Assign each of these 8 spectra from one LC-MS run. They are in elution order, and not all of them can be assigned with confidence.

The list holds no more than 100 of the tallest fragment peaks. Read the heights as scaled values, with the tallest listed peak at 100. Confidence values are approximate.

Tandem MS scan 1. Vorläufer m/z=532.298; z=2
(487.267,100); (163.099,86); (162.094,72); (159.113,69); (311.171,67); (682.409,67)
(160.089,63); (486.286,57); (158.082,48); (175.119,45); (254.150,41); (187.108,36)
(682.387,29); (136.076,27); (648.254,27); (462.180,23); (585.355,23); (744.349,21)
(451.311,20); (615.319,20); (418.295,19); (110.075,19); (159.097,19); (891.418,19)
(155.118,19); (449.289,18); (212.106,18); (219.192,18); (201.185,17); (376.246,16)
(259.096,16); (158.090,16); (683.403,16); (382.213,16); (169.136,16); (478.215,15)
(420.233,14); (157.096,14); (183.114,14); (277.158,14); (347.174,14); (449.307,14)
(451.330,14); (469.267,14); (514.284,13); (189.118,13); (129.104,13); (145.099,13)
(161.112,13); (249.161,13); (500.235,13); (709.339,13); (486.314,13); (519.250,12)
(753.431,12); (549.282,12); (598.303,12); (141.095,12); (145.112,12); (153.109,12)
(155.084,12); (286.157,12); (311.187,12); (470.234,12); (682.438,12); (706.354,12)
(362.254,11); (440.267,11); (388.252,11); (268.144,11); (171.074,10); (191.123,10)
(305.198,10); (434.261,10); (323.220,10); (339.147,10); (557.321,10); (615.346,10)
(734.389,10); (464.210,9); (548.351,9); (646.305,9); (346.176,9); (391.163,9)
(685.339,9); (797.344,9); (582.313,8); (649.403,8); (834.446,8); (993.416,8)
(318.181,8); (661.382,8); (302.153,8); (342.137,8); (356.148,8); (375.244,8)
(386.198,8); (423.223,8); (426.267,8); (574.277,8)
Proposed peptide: none found
Precursor neutral mass: 1062.581 Da

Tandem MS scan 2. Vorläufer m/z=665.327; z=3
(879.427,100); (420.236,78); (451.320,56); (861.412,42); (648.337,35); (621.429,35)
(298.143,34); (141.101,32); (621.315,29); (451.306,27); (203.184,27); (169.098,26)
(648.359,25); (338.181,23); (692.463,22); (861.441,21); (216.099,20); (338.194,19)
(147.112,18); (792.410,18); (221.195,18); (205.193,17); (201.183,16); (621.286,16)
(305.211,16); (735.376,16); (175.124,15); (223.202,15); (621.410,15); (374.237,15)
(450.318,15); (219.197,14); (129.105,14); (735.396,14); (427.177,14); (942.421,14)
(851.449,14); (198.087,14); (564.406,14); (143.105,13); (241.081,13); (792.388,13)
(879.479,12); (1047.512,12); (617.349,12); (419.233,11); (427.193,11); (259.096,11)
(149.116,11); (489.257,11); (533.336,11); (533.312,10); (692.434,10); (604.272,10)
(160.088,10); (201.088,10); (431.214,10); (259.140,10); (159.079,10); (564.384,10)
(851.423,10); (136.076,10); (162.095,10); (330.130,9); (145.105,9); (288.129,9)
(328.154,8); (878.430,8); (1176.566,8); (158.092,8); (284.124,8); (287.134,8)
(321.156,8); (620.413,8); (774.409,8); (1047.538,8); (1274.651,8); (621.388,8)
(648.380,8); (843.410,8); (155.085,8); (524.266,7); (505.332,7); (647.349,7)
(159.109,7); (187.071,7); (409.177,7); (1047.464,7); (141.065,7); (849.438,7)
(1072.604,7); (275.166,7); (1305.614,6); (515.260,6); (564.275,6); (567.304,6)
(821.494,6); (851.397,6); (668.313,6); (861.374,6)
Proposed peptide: not identified
Precursor neutral mass: 1992.959 Da

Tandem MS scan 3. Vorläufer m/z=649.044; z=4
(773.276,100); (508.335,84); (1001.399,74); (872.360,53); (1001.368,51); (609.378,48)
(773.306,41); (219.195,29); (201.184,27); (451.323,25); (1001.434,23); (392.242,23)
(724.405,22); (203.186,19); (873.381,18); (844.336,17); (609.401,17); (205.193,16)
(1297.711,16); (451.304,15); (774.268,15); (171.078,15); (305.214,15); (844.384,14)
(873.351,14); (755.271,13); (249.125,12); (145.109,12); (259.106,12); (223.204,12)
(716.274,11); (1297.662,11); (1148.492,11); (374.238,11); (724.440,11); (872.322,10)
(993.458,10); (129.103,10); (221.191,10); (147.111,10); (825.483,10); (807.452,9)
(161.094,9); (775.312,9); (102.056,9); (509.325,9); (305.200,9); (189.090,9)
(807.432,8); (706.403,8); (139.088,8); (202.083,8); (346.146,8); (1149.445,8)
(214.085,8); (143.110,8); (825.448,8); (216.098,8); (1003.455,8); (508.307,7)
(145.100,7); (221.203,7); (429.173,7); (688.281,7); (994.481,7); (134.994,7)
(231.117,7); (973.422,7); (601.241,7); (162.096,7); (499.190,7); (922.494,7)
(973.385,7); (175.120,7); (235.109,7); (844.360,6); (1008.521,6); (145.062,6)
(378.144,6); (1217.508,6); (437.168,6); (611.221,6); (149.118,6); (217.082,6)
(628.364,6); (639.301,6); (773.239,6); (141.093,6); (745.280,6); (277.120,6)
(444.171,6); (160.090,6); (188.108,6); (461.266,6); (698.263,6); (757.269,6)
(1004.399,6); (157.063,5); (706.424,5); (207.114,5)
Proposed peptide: unknown
Precursor neutral mass: 2592.147 Da

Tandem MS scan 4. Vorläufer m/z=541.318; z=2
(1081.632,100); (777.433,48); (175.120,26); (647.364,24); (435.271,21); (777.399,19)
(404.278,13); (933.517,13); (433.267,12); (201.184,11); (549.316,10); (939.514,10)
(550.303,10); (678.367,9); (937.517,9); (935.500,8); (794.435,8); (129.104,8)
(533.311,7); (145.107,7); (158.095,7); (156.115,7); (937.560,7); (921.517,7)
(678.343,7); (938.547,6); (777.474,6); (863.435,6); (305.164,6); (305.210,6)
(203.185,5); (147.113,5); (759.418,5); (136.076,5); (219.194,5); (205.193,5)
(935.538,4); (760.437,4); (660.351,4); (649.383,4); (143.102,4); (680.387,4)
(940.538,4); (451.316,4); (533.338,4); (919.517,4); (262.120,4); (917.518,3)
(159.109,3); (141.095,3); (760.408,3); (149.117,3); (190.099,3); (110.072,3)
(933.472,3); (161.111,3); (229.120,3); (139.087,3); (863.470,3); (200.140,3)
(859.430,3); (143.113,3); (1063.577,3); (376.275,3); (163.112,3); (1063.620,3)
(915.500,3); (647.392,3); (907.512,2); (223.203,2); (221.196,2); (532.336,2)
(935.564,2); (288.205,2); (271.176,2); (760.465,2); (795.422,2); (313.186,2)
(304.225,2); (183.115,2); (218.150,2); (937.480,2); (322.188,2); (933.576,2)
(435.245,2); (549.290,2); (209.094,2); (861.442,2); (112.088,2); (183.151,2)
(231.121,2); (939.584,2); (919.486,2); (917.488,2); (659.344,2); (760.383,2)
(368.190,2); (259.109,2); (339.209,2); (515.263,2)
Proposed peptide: (+304.21)-VGGEFLR - very low, 30%
Precursor neutral mass: 1080.621 Da
Annotated peaks: y1 +R 175.120, y2 +L 288.205, y3 +F 435.271, y6 +GGE 678.367, b1 +(+304.21)-V 404.278, b4 +GGE 647.364, b5 +F 794.435, b6 +L 907.512, y1-NH3 158.095, y2-NH3 271.176, y6-H2O 660.351, p 1081.632, immonium R-NH3 112.088, whole tag 305.210

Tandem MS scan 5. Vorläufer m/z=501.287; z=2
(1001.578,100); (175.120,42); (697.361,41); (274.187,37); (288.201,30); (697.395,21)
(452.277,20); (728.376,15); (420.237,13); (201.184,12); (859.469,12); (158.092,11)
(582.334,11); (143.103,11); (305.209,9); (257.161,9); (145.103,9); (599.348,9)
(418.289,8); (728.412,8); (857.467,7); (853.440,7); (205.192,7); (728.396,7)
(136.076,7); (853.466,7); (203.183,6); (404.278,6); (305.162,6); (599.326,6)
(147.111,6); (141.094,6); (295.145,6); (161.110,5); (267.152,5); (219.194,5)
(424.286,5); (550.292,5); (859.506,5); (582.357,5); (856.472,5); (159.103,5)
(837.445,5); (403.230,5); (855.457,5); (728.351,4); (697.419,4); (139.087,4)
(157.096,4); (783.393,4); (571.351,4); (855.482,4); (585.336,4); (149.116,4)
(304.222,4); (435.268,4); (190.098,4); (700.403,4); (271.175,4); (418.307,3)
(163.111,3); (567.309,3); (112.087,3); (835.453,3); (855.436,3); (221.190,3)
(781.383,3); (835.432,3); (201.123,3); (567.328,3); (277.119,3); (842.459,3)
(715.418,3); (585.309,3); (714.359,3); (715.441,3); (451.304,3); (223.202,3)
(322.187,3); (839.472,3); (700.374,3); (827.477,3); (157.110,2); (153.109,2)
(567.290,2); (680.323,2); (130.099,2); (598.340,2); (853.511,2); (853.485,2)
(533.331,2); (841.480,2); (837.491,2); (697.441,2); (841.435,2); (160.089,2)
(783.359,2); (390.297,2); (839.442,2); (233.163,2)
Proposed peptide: unknown
Precursor neutral mass: 1000.559 Da

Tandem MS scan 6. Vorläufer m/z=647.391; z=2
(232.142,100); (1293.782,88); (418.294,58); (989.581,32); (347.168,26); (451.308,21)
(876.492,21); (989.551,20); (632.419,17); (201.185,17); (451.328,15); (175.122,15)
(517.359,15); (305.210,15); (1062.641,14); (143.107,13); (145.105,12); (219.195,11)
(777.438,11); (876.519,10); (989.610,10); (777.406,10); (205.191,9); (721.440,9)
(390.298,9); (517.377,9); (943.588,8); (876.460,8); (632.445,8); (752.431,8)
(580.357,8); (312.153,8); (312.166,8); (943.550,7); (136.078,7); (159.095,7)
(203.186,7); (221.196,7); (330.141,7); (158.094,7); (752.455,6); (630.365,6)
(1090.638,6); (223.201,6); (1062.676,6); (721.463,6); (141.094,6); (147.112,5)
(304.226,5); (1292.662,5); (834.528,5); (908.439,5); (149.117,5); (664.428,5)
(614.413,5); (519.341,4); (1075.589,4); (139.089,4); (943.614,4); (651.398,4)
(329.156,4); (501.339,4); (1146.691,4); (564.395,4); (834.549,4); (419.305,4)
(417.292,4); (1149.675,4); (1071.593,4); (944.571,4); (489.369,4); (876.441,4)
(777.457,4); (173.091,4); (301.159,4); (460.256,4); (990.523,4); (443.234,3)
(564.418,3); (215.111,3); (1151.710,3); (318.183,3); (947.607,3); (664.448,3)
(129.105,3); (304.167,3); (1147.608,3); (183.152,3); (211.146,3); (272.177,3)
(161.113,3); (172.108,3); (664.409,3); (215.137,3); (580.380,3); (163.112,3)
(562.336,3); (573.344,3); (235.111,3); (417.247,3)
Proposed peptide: (+304.21)-TTTILLDGR - low, 40%
Precursor neutral mass: 1292.767 Da
Annotated peaks: y1 +R 175.122, y2 +G 232.142, y3 +D 347.168, y4 +L 460.256, y5 +L 573.344, b4 721.440, b5 +L 834.528, b6 +L 947.607, b7 +D 1062.641, y1-NH3 158.094, y2-NH3 215.111, y3-H2O 329.156, y3-NH3 330.141, y4-NH3 443.234, a3 580.357, p 1293.782

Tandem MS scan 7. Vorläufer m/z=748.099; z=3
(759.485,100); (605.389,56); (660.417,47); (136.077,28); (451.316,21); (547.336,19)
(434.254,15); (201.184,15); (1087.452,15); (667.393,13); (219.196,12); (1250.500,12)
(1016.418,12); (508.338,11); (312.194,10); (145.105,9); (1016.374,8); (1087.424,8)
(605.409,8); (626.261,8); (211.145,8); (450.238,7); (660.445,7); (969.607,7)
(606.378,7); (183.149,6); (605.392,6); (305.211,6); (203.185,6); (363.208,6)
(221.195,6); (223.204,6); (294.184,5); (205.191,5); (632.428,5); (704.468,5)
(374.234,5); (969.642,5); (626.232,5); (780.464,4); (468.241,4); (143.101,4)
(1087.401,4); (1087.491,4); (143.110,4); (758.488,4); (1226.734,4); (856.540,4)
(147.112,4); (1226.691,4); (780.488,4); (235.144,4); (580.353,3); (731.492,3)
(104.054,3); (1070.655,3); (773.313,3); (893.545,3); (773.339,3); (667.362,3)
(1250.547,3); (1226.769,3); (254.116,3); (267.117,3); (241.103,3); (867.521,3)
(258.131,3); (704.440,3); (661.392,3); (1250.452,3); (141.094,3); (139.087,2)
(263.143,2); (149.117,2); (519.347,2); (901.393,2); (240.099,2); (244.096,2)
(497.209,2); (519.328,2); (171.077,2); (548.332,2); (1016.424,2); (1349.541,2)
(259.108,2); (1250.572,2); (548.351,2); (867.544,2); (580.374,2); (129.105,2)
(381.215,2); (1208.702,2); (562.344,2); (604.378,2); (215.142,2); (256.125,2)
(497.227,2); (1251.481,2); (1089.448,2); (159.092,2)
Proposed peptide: no confident match
Precursor neutral mass: 2241.275 Da

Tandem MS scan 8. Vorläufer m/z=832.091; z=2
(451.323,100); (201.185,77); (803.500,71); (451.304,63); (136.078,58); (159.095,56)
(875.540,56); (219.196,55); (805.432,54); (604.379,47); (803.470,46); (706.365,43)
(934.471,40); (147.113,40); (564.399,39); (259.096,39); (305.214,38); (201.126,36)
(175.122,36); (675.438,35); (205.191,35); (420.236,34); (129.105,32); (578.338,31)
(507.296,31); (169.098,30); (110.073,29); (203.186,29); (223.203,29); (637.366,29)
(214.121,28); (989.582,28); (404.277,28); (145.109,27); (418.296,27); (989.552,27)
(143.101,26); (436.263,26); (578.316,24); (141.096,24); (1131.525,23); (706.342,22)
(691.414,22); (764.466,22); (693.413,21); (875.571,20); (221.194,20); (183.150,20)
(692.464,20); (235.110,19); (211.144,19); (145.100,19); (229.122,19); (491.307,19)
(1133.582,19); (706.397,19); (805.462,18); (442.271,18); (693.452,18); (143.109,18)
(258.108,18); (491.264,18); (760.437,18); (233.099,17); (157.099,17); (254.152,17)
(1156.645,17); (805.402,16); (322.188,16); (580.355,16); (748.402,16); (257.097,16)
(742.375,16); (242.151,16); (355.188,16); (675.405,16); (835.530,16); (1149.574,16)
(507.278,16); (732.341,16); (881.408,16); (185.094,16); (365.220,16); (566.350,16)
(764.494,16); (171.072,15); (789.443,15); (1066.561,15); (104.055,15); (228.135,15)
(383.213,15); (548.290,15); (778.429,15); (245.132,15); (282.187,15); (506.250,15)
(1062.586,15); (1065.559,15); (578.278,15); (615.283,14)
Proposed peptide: unknown
Precursor neutral mass: 1662.167 Da

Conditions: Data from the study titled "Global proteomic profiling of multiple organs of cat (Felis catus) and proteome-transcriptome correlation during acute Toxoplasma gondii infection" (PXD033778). Species of origin: Felis catus. Sample conditions: time: 7 days post-infection. Enzyme: trypsin. The peptides were measured on TripleTOF 5600.